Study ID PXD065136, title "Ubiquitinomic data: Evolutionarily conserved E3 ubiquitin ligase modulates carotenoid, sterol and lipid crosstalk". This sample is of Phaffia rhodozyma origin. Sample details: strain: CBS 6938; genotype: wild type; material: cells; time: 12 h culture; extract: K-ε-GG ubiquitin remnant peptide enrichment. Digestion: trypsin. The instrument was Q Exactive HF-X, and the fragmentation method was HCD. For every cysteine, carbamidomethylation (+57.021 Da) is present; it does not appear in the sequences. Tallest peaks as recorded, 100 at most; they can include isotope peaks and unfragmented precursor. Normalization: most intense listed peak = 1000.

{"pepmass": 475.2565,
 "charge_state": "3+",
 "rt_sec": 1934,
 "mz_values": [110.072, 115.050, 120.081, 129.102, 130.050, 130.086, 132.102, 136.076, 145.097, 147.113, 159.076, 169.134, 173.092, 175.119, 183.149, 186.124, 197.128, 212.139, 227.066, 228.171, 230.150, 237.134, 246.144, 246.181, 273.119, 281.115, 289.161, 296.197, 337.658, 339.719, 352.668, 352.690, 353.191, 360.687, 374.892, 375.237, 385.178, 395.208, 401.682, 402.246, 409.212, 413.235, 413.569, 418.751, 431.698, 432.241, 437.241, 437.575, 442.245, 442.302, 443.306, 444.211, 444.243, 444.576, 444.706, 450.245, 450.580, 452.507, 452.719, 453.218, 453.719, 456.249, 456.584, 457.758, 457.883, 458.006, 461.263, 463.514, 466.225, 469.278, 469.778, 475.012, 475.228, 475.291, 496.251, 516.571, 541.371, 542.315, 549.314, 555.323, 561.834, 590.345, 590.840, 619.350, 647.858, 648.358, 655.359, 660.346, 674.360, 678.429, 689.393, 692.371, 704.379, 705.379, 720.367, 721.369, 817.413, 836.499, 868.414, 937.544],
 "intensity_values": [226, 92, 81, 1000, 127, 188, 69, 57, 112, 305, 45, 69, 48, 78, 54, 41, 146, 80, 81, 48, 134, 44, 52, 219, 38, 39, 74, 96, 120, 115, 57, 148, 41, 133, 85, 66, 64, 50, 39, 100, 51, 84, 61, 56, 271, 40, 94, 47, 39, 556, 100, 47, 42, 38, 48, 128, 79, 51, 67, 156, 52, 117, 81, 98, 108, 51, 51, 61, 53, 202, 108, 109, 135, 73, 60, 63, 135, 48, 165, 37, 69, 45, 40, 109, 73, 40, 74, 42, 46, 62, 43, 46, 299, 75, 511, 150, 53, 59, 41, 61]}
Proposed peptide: (ac)-SDK(gg)TSAHVPVVK
Estimated confidence: 99%
Elemental formula: C61H102N18O21
Precursor error: +0.7 ppm
Explained intensity: 38%
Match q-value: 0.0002
From protein: Aldo/keto reductase family proteins (A0A0F7SX22)
Residues whose order the peaks leave open: P9-V10
Annotation:
mz,ion
147.113,y1
246.181,y2
442.302,y4
541.371,y5
678.429,y6
339.719,y6++
375.237,y7++
836.499,y8
418.751,y8++
937.544,y9
469.278,y9++
590.345,y10++
647.858,y11++
432.241,y11+++
130.050,b1
129.102,y1-H2O
130.086,y1-NH3
228.171,y2-H2O
227.066,b2-H2O
296.197,internal-VPV
110.072,imm(H)
443.306,y4 M+1
469.778,y9++ M+1
648.358,y11++ M+1